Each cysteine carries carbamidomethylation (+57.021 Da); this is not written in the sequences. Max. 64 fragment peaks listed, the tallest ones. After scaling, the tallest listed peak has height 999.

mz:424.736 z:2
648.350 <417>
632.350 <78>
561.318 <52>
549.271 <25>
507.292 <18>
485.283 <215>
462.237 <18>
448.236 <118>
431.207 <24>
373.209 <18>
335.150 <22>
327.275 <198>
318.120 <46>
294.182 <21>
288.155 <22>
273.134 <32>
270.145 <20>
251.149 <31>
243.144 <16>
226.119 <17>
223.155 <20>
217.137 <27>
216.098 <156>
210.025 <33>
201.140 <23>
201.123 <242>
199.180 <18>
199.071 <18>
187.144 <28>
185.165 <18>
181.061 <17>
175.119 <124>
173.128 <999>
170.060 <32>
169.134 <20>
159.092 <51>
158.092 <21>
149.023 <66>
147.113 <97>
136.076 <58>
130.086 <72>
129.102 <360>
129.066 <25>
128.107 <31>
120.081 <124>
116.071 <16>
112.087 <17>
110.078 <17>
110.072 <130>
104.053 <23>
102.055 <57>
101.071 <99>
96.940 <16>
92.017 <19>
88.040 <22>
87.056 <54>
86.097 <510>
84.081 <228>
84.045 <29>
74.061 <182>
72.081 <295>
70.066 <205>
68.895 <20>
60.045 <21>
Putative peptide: TVSIICR
P(correct): 0.99
PTMs: only the fixed ones
Calculated monoisotopic mass: 847.4586 Da
Intensity explained: 52%
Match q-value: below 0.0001
Species: Drosophila melanogaster
Observed mass: 847.457 Da
Peak identities: 60.045 -> S immonium, 72.081 -> V immonium, 74.061 -> a1, 86.097 -> L/I immonium, 112.087 -> R-NH3 immonium, 158.092 -> y1-NH3, 173.128 -> a2, 175.119 -> y1, 201.123 -> b2, 270.145 -> b3-H2O, 288.155 -> b3, 318.120 -> y2-NH3, 335.150 -> y2, 431.207 -> y3-NH3, 448.236 -> y3, 561.318 -> y4, 648.350 -> y5

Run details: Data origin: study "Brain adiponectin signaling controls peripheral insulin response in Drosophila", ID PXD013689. This one is from Drosophila melanogaster. Conditions of this sample: material: whole larvae lysate; extract: anti-Myc immunoprecipitation. Digestion: trypsin. Spectra from Q Exactive.